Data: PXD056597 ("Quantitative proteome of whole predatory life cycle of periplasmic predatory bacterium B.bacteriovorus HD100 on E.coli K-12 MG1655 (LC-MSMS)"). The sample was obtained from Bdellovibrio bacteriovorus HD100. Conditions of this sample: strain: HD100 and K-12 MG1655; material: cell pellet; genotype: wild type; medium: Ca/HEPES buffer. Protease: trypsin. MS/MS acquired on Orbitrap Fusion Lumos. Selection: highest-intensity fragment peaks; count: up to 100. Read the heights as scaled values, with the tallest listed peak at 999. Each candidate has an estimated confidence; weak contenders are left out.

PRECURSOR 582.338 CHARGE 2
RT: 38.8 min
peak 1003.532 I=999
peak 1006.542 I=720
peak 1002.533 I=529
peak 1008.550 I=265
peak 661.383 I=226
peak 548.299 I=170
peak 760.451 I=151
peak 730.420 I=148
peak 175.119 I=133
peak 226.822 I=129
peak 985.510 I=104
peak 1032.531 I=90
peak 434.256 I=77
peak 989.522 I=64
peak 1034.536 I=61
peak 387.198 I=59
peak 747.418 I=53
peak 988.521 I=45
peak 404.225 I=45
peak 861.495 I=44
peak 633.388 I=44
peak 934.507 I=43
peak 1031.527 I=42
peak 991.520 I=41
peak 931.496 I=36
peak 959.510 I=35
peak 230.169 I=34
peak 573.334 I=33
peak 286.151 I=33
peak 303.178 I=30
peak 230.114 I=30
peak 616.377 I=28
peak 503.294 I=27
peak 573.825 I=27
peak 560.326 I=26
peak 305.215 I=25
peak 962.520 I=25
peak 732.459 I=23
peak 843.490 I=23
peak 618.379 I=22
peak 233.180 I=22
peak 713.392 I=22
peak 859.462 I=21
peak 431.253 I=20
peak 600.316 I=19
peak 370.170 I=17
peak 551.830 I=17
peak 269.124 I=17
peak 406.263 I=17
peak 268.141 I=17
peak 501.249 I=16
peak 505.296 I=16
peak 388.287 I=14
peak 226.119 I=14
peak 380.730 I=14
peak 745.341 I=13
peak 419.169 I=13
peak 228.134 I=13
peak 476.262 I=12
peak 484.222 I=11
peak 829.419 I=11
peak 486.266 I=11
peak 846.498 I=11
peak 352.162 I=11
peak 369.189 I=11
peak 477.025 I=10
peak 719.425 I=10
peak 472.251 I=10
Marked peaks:
| m/z | ion |
|---|---|
| 661.383 | b3 |
| 548.299 | b2 |
| 760.451 | b4 |
| 730.420 | y6 |
| 175.119 | y1 |
| 434.256 | b1 |
| 387.198 | y3-NH3 |
| 404.225 | y3 |
| 861.495 | b5 |
| 633.388 | a3 |
| 573.334 | p-H2O++ |
| 286.151 | y2-NH3 |
| 303.178 | y2 |
| 616.377 | y5 |
| 503.294 | y4 |
| 573.825 | p-NH3++ |
| 305.215 | whole tag |
| 732.459 | a4 |
| 843.490 | b5-H2O |
| 713.392 | y6-NH3 |
| 406.263 | a1 |
| 486.266 | y4-NH3 |
Top hit: (tmtpro)-ENIVTQR - 99%
Formula: C43[13C]7H87N13[15N]2O16
Theoretical neutral mass: 1162.6631 Da
Observed mass: 1162.661 Da